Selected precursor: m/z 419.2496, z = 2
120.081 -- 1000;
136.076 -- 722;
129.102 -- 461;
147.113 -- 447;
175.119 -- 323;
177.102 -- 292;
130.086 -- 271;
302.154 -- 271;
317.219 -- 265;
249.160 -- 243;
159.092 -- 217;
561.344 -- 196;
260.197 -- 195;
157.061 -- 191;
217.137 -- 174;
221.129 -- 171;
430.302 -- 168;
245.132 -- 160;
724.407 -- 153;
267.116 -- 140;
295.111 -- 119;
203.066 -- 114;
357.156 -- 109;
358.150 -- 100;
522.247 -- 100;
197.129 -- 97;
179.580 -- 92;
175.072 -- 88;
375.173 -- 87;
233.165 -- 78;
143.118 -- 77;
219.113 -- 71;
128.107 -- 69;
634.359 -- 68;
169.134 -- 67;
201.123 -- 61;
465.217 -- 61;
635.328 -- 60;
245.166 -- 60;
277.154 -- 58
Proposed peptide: IYMIGIK (almost certain)
Mods: none; Chemical formula: C40H68N8O9S; Precursor error: +2.0 ppm; Intensity explained: 46%; Bond coverage: 6 of 6; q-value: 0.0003; Protein match: UDP-N-acetylmuramate--L-alanine ligase (murC, Q73NR7); Organism: Treponema denticola; Precursor neutral mass: 836.485 Da; Stretches of unproven order: none
Assignments: {"y1-H2O": 129.102, "y1-NH3": 130.086, "imm Y": 136.076, "y1": 147.113, "a2": 249.160, "y2": 260.197, "b2": 277.154, "int MIG": 302.154, "y3": 317.219, "y4": 430.302, "int YMIG": 465.217, "y5": 561.344, "y6": 724.407}

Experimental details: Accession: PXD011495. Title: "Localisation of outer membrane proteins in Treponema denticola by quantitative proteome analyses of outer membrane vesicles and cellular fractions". The origin of the sample is Treponema denticola ATCC 35405. Peptides were generated by digestion with trypsin. Setup: Q Exactive, HCD.